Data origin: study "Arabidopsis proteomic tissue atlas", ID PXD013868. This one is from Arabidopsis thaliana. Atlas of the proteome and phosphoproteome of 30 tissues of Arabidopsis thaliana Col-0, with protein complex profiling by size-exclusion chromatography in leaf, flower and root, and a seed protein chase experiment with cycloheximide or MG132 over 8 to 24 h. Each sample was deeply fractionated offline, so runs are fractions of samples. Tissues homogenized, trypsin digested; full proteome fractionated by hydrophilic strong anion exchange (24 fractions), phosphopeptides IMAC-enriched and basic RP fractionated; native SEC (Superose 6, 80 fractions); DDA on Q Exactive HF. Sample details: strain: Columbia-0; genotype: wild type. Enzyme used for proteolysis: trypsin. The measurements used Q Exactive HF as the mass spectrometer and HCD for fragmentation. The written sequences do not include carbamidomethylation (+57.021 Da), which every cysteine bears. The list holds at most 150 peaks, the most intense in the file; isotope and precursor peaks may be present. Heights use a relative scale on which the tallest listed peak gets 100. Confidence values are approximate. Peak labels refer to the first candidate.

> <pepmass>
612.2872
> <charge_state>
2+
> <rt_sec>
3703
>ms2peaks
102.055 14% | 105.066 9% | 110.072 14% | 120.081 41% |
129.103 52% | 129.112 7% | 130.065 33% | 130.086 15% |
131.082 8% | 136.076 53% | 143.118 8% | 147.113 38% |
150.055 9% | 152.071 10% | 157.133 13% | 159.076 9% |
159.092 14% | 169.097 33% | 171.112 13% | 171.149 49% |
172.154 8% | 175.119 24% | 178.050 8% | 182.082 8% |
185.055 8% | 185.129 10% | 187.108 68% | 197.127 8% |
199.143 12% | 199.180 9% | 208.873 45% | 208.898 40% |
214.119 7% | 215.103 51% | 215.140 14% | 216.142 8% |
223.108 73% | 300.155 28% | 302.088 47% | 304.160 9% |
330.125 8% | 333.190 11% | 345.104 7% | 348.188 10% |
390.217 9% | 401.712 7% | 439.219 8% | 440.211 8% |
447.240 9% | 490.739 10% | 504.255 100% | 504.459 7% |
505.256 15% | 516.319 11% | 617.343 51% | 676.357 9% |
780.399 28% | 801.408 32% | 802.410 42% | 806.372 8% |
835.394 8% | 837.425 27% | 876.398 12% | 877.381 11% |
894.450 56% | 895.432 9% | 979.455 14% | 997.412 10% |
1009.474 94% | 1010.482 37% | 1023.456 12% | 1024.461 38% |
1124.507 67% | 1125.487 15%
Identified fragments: 147.113 [y1]; 333.190 [y2]; 390.217 [y3]; 447.240 [y4]; 504.255 [y5]; 617.343 [y6]; 780.399 [y7]; 837.425 [y8]; 894.450 [y9]; 1009.474 [y10]; 1124.507 [y11]; 215.103 [b2]; 330.125 [b3]; 129.103 [y1-18]; 130.086 [y1-17]; 439.219 [y9-17^2]; 187.108 [a2]; 143.118 [IG-28 internal]; 171.112 [IG internal]; 345.104 [DDGG internal]; 136.076 [Y immonium]; 159.092 [W immonium]; 505.256 [y5 13C]; 1010.482 [y10 13C]
Top hit: VDDGGYIGGGWK, high
Modifications: none; Precursor error: -1.6 ppm; Intensity explained: 49%; Cleavages seen: 11 of 11; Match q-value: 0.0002